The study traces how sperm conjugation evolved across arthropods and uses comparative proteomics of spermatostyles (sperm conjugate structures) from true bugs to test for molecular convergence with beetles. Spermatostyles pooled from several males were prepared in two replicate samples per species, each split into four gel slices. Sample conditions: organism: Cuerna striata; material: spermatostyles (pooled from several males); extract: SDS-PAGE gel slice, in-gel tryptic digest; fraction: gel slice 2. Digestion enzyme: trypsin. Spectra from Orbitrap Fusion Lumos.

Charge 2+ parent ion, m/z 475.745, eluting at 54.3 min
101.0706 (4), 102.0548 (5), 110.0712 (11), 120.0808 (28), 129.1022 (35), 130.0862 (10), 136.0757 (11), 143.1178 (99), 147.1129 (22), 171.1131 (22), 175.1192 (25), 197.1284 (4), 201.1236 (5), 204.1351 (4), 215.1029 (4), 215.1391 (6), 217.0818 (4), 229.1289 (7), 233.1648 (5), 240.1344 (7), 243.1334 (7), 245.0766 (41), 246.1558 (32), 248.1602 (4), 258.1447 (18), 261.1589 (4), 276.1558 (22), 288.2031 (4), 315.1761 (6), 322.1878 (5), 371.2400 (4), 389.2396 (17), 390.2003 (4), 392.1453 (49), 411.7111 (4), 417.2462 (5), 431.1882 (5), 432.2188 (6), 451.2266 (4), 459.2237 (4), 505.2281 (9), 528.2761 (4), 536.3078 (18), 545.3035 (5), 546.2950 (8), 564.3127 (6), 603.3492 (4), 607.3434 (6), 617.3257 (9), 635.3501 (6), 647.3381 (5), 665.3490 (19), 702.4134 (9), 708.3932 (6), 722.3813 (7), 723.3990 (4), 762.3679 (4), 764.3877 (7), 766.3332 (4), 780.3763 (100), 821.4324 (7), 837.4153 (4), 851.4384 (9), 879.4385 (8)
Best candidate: AVDEFIEK (confidence 99%)
Theoretical neutral mass: 949.4757 Da | Share of listed intensity explained: 68% | Bonds covered: 7 of 7 | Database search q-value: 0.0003 | Source protein: 6-phosphogluconate dehydrogenase, decarboxylating (g.11512, A0A1B6F0W7) | Location: 81-88
Peak assignments:
102.0548  E immonium
120.0808  F immonium
129.1022  y1-H2O
130.0862  y1-NH3
143.1178  a2
147.1129  y1
171.1131  b2
215.1029  VD internal
215.1391  IE-CO internal
217.0818  DE-CO internal
233.1648  FI-CO internal
243.1334  IE internal
245.0766  DE internal
258.1447  a3
261.1589  FI internal
276.1558  y2
389.2396  y3
390.2003  EFI internal
392.1453  DEF internal
505.2281  DEFI internal
536.3078  y4
647.3381  y5-H2O
665.3490  y5
762.3679  y6-H2O
780.3763  y6
879.4385  y7